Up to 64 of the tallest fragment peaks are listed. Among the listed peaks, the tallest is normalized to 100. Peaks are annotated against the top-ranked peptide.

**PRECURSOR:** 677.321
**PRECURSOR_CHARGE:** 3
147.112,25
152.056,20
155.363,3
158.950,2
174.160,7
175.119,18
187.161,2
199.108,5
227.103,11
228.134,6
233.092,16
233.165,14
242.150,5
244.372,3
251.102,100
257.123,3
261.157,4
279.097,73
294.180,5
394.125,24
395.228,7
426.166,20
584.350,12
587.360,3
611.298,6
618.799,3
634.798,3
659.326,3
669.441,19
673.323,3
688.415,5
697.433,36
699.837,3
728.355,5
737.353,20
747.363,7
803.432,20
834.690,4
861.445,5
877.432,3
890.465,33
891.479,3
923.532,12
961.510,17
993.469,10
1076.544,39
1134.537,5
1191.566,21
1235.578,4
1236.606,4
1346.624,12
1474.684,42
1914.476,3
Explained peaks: 147.112: y1; 233.165: int FL-CO; 242.150: int LQ; 251.102: a2; 257.123: int QQ; 261.157: int FL; 279.097: b2; 294.180: y2; 395.228: y3; 426.166: b3; 611.298: y5; 673.323: y12-H2O++; 737.353: y13-H2O++; 861.445: y7; 1134.537: y10; 1235.578: y11; 1346.624: y12-NH3; 1474.684: y13-NH3
Interpretation: DYFLQQTSADHISETFK (99%)
Formula: C91H132N22O31; Calculated mass: 2028.9429 Da; Matched intensity: 48%; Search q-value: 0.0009; Observed mass: 2028.941 Da; Residues the ladder does not order: D1-Y2, L4-Q6, S8-D10, H11-I12, S13-E14

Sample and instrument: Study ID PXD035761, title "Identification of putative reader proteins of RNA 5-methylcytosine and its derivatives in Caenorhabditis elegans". The sample under study is from Caenorhabditis elegans. The sample: material: whole worm lysate, RNA bait pulldown; time: gravid adult; medium: NGM plates with E. coli HB101. The digestion used trypsin. Instrument: Q Exactive. Peaks come from MaxQuant's processed lists, in which most multiply charged fragments are given as 1+.